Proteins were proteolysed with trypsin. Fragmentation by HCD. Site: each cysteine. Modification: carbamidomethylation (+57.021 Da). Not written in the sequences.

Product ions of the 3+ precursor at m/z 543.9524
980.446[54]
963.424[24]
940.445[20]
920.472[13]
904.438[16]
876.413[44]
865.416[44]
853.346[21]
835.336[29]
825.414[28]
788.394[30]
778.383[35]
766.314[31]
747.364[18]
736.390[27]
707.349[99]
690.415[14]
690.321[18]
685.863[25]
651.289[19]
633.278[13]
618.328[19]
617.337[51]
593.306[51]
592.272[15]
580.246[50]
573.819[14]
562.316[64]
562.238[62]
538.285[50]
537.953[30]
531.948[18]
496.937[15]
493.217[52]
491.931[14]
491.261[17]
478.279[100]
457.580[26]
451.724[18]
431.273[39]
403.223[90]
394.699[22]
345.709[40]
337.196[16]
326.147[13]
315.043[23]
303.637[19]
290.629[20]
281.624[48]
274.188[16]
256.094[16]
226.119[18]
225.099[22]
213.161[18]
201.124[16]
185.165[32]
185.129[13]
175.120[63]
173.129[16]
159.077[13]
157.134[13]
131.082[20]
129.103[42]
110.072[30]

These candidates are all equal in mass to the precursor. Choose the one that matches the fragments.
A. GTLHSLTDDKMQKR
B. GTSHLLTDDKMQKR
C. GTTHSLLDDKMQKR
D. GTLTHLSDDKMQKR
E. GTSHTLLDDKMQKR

Option C, GTTHSLLDDKMQKR. b and y ions matched to peaks: 11 for A, 11 for B, 14 for C, 11 for D and 12 for E.

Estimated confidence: confident, 99%
Fragment assignments: immonium H 110.07; a2 131.08; b2 159.08; y1 175.12; int. THS 326.15; y5-NH3^2 337.20; y5^2 345.71; y6^2 403.22; y3 431.27; y11^3 457.58; y12^3 491.26; p-H2O^3 537.95; p-H2O^3 M+1 538.29; y4 562.32; y9^2 573.82; y10^2 617.34; y11^2 685.86; y5 690.42; y12^2 736.39; b8 825.41; y7 920.47; b9 940.45